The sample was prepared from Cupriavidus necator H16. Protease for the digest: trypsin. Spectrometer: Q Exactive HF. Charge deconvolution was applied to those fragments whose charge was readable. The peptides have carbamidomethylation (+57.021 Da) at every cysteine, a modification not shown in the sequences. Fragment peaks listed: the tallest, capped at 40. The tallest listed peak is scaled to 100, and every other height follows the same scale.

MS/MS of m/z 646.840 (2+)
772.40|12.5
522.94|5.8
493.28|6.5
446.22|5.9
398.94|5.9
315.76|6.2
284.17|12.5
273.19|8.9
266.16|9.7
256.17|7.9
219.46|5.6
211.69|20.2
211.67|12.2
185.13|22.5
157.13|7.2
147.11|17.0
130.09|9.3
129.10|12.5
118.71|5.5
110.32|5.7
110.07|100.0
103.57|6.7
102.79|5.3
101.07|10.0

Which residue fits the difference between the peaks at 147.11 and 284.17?
The gap comes to 137.06. The residue that fits is histidine (H), residue mass 137.06.

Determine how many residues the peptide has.
Peptide length = 11 residues.

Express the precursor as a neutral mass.
1291.665 Da, where the mass equals 2 times (m/z − 1.00728).

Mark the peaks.
- y1+ +K, 147.11
- y2+ +H, 284.17
- y6+, 772.40
- b2+ +LA, 185.13
- b3+ +A, 256.17
- y1-H2O+, 129.10
- y1-NH3+, 130.09
- y2-H2O+, 266.16
- a2+, 157.13
- immonium Q, 101.07
- immonium H, 110.07

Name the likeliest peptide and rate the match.
- LAAQHPEYVHK [very high, 99%]

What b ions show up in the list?
b2 and b3.

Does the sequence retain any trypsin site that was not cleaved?
Missed sites: 0.

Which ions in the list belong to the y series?
y1, y2 and y6.